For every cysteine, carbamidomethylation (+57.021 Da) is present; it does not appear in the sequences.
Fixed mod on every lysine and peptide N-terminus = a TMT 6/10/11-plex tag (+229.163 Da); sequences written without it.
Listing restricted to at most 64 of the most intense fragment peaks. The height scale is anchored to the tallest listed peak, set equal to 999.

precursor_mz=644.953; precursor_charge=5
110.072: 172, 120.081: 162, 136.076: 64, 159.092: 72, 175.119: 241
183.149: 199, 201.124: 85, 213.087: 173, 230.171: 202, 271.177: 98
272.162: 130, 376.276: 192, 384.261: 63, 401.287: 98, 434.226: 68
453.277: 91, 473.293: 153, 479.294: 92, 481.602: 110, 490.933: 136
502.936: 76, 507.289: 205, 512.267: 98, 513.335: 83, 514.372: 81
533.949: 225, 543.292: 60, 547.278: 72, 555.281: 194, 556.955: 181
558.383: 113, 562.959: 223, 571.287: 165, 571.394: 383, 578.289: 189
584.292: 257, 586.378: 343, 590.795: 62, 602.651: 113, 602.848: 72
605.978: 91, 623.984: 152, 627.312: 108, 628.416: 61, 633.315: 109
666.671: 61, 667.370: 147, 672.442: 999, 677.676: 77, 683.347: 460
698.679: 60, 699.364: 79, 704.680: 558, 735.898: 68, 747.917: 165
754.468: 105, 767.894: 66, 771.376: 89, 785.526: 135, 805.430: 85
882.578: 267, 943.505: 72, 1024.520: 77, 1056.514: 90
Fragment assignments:
* 672.44 = y6
* 704.68 = b14+++
* 571.39 = y5
* 882.58 = y8
* 584.29 = b11+++
* 175.12 = y1
* 507.29 = b3-CH4SO
* 230.17 = tag ion
* 555.28 = b10+++
* 110.07 = H immonium
* 571.29 = b3
* 120.08 = F immonium
* 785.53 = y7
* 272.16 = int. LTG
* 633.32 = b12+++
* 401.29 = y3
* 512.27 = b9+++
* 271.18 = y2-NH3
* 1056.51 = b14++
* 514.37 = y4
* 699.36 = b8++
* 434.23 = b2
* 767.89 = b9++
* 384.26 = y3-NH3
* 543.29 = a3
Peptide: GM(ox)HPNKEEHESFVDINPLTGIILR, probability 0.99
Chemical formula: C137[13C]8H232N36[15N]2O42S
Backbone bonds with an ion: 15 of 23
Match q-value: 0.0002
Protein: Lysosome membrane protein 2 (Scarb2, O35114)
Taxon: Mus musculus
Order not shown by the fragments: G1-M2, P4-E8, V13-D14, I15-N16

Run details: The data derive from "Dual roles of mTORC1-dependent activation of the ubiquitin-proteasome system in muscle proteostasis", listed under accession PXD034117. Sampled organism(s): Mus musculus. Experimental condition: material: skeletal muscle. The proteins underwent trypsin digestion. For these measurements the instrument was Q Exactive HF.